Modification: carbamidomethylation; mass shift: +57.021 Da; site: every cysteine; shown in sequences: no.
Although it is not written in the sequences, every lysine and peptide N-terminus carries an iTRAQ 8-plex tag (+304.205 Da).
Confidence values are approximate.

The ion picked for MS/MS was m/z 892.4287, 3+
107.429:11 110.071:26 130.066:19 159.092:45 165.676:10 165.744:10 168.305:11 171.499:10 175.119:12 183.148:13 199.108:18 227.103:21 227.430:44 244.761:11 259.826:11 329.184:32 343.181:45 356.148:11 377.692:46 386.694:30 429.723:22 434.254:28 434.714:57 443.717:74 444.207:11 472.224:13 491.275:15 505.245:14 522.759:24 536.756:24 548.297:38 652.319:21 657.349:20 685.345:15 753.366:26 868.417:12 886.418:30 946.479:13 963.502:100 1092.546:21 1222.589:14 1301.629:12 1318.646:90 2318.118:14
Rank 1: EGGHSNWLGDPEEPLTGFSWR
Estimated probability: 99%
Alternative assignments: none found
PTMs: only the fixed ones
Molecular formula: C113[13C]7H171N32[15N]O37
Theoretical neutral mass: 2674.2719 Da
Cleavages seen: 13 of 20
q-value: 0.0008
Neutral mass: 2674.264 Da
Residues the ladder does not order: L8-D10, P11-E12, P14-L15, G17-W20
What each peak is:
110.071  Imm-H
159.092  Imm-W
175.119  y1
199.108  internal PE-CO
227.103  internal PE
343.181  b4²⁺
377.692  b5-H2O²⁺
386.694  b5²⁺
434.254  b1
434.714  b6-H2O²⁺
443.717  b6²⁺
491.275  b2
536.756  b7²⁺
548.297  b3
652.319  y5
753.366  y6
868.417  b6-H2O
946.479  y8-NH3
963.502  y8
1092.546  y9
1318.646  y11

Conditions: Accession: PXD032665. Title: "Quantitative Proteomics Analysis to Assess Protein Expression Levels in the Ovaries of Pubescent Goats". The sample was sourced from Capra hircus. Conditions of this sample: strain: Anhui white goat; material: ovary; itraq mix: prepubertal and pubertal ovaries. Enzyme: trypsin. For these measurements the instrument was Q Exactive HF.